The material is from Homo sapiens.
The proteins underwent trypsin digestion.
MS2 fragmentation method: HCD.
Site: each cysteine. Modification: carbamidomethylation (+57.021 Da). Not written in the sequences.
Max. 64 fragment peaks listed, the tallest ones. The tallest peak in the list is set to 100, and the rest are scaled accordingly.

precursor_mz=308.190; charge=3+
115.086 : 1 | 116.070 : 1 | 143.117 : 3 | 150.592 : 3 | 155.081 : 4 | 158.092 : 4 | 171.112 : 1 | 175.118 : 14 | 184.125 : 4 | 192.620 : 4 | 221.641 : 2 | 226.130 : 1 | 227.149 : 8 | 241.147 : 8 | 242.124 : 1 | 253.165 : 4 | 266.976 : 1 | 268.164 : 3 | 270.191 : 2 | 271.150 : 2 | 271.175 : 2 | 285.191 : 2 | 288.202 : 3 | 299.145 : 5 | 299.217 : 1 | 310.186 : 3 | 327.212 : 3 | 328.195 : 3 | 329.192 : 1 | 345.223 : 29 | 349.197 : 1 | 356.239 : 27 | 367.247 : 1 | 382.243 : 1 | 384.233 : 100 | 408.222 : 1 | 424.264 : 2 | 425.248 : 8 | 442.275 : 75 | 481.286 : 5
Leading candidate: RNLPPGIR
Estimated probability: 99%
Formula: C40H71N15O10; Calculated mass: 921.5508 Da; Protein: Midasin (MDN1, Q9NU22); Protein positions: 892-899; Neutral mass: 921.548 Da; Order not fixed by the main ion series: R1-N2
Peak labels: 143.12 is GI-CO internal, 155.08 is PG internal, 158.09 is y1-NH3, 171.11 is GI internal, 175.12 is y1, 192.62 is b3++, 221.64 is y4++, 241.15 is b4++, 268.16 is PGI internal, 270.19 is y2-H2O, 271.15 is b2, 271.18 is y2-NH3, 288.20 is y2, 327.21 is y3-H2O, 328.20 is y3-NH3, 345.22 is y3, 356.24 is a3, 384.23 is b3, 424.26 is y4-H2O, 425.25 is y4-NH3, 442.28 is y4, 481.29 is b4